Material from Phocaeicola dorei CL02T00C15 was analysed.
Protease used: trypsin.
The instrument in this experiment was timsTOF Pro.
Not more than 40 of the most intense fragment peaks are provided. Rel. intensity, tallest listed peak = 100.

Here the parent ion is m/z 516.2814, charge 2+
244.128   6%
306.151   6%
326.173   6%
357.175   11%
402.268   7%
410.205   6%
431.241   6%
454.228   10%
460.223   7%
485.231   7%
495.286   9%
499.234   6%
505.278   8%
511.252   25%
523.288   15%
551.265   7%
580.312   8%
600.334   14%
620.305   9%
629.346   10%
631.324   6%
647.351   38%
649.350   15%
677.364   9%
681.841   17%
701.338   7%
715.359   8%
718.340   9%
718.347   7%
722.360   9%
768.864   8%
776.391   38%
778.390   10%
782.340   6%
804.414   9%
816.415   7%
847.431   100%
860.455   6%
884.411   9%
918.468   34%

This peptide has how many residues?
The peptide has 10 residues.

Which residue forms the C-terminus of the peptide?
Lysine, i.e. K.

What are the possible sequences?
{"LAAEMNALAK": "99%"}

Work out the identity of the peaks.
* 847.431 = y(8)
* 776.391 = y(7)
* 647.351 = y(6)
* 918.468 = y(9)
* 402.268 = y(4)